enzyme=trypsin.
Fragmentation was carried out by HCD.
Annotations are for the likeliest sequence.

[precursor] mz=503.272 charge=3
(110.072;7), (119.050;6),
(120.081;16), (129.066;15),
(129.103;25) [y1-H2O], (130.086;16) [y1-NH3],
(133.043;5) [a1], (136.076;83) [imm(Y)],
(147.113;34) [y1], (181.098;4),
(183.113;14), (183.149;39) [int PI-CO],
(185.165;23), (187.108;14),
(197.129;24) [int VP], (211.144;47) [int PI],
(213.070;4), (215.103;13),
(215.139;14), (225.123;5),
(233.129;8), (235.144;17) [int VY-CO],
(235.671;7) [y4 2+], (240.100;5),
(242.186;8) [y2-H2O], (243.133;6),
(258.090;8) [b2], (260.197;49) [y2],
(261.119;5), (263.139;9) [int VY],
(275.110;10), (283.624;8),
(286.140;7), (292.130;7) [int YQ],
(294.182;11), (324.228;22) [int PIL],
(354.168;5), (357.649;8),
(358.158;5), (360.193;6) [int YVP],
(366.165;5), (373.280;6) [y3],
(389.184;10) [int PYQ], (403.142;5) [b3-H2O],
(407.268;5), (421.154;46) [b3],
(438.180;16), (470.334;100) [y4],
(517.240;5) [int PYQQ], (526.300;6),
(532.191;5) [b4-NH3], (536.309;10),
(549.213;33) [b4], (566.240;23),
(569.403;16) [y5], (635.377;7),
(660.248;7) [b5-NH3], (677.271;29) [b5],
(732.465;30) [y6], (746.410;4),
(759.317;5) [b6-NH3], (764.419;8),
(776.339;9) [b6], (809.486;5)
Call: C[Carbamidomethyl]PYQQVYVPILK - 0.99
Molecular formula: C71H110N16O18S
Calculated monoisotopic mass: 1506.7905 Da
Share of listed intensity explained: 70%